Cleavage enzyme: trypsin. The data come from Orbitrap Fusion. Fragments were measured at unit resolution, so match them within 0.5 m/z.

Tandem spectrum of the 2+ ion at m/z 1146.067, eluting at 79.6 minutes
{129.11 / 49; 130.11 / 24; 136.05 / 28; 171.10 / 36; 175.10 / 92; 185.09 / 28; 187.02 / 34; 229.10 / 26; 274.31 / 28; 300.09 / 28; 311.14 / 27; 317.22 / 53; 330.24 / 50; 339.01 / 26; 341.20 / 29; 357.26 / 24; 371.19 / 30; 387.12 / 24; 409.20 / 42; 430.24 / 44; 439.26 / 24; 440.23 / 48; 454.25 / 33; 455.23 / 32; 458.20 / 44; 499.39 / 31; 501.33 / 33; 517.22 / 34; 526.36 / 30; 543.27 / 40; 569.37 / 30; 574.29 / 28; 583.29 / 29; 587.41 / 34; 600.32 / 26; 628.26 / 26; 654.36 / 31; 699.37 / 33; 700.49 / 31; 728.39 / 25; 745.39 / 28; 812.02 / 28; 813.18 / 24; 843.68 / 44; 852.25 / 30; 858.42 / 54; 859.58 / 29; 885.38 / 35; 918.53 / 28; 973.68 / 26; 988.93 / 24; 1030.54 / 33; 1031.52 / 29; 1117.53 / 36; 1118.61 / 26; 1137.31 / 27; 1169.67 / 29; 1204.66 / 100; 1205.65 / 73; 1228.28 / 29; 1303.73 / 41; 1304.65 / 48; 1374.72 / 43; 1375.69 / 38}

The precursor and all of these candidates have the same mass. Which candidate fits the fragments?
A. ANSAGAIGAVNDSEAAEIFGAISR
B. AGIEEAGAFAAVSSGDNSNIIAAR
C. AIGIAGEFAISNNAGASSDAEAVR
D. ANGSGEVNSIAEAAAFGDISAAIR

B
b and y ion matches: 2 for A, 16 for B, 5 for C and 6 for D.

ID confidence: secure
Fragment annotation: 129.11 [b2], 175.10 [y1], 229.10 [y2-17], 300.09 [y3-17], 317.22 [y3], 371.19 [b4], 430.24 [y4], 543.27 [y5 or a6], 600.32 [a7], 628.26 [b7], 699.37 [b8], 858.42 [y8], 859.58 [y8 iso1], 973.68 [y9], 1030.54 [y10], 1117.53 [y11], 1118.61 [y11 iso1], 1137.31 [p-18(2+)], 1204.66 [y12], 1205.65 [y12 iso1], 1303.73 [y13], 1374.72 [y14], 1375.69 [y14 iso1]